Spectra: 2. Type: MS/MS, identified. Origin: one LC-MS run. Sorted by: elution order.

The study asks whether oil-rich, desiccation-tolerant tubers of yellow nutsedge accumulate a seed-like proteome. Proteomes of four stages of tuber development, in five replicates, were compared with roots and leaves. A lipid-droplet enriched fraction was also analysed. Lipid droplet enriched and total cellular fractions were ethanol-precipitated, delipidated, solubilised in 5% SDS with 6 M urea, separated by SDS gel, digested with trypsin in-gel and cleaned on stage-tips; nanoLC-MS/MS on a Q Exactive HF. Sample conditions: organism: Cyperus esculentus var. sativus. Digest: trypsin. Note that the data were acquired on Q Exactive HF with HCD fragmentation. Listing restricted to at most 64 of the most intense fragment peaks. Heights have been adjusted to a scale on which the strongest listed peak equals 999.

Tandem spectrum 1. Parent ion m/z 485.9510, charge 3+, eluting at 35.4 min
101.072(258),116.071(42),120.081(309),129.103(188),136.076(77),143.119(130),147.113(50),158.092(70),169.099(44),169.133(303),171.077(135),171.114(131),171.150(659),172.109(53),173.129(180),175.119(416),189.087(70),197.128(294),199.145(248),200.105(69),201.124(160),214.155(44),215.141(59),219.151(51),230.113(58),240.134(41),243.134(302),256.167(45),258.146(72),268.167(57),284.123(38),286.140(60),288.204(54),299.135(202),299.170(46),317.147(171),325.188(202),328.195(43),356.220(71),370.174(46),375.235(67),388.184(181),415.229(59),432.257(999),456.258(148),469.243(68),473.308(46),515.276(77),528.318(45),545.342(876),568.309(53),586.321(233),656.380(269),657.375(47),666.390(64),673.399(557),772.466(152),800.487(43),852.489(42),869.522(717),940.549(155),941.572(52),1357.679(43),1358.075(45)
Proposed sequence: VVSTQAPVQLGSLR with an M+1 precursor
ID confidence: 99%
Alternatives: none close
Assignments:
101.072(258) = imm(Q),116.071(42) = none,120.081(309) = none,129.103(188) = none,136.076(77) = none,143.119(130) = int LG-28,147.113(50) = none,158.092(70) = y1-17,169.099(44) = int AP,169.133(303) = int PV-28,171.077(135) = int ST-18,171.114(131) = int LG,171.150(659) = a2,172.109(53) = int QA-28,173.129(180) = int SL-28,175.119(416) = y1,189.087(70) = int ST,197.128(294) = int PV,199.145(248) = b2,200.105(69) = int QA,201.124(160) = int SL,214.155(44) = none,215.141(59) = none,219.151(51) = none,230.113(58) = int TQ,240.134(41) = int LGS-18,243.134(302) = none,256.167(45) = none,258.146(72) = int LGS,268.167(57) = b3-18,284.123(38) = none,286.140(60) = none,288.204(54) = y2,299.135(202) = int STQ-18,299.170(46) = int QLG,317.147(171) = int STQ,325.188(202) = int PVQ,328.195(43) = y6-18(2+),356.220(71) = none,370.174(46) = none,375.235(67) = y3,388.184(181) = int STQA,415.229(59) = y4-17,432.257(999) = y4,456.258(148) = none,469.243(68) = none,473.308(46) = none,515.276(77) = b5,528.318(45) = y5-17,545.342(876) = y5,568.309(53) = b6-18,586.321(233) = b6,656.380(269) = y6-17,657.375(47) = none,666.390(64) = none,673.399(557) = y6,772.466(152) = y7,800.487(43) = none,852.489(42) = y8-17,869.522(717) = y8,940.549(155) = y9,941.572(52) = none,1357.679(43) = none,1358.075(45) = none

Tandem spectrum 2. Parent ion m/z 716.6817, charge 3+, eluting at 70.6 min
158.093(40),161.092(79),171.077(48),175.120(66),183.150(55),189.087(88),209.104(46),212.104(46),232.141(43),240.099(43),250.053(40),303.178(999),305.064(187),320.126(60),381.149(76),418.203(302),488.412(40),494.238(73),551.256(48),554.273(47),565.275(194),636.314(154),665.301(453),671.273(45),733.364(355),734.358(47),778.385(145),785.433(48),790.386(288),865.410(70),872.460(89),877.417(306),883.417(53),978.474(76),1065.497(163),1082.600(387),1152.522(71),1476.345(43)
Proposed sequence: TSYGFDVLLSSTSGPAFN(+0.98)AGR
ID confidence: 99%
Alternatives: none close
Assignments:
158.093(40) = y1-17,161.092(79) = a2,171.077(48) = b2-18,175.120(66) = y1,183.150(55) = none,189.087(88) = b2,209.104(46) = none,212.104(46) = none,232.141(43) = y2,240.099(43) = none,250.053(40) = none,303.178(999) = y3,305.064(187) = none,320.126(60) = int GFD,381.149(76) = none,418.203(302) = y4,488.412(40) = none,494.238(73) = none,551.256(48) = none,554.273(47) = none,565.275(194) = y5,636.314(154) = y6,665.301(453) = none,671.273(45) = b6,733.364(355) = y7,734.358(47) = none,778.385(145) = none,785.433(48) = none,790.386(288) = y8,865.410(70) = b8-18,872.460(89) = none,877.417(306) = y9,883.417(53) = b8,978.474(76) = y10,1065.497(163) = y11,1082.600(387) = none,1152.522(71) = y12,1476.345(43) = none